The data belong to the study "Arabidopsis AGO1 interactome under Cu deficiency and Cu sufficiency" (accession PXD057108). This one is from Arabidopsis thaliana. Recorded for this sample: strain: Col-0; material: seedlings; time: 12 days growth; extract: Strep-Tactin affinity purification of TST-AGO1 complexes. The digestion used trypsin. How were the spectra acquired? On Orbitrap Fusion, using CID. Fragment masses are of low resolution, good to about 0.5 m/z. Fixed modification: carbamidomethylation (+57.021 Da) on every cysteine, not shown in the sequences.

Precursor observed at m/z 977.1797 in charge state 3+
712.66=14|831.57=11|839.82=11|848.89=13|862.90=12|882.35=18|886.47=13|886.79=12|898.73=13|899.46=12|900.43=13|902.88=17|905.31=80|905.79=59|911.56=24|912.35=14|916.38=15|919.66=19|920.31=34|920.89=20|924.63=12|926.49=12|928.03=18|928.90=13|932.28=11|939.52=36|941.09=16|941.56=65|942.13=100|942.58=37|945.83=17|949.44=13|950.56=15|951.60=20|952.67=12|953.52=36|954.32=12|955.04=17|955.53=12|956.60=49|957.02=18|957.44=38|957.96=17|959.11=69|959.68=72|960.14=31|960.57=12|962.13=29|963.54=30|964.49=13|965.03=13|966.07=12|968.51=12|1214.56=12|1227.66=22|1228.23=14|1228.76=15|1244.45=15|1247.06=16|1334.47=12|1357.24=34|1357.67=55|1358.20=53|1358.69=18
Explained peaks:
ion	m/z
y7	712.66
y26^3	905.31
y9-17	911.56
y17^2	916.38
b9	941.56
y12	1227.66
y24^2 or b12	1244.45
y26^2	1357.67
First choice: SKPETGEVIGVFESLQPSDTDLGAKVPK as its M+1 isotope - 35%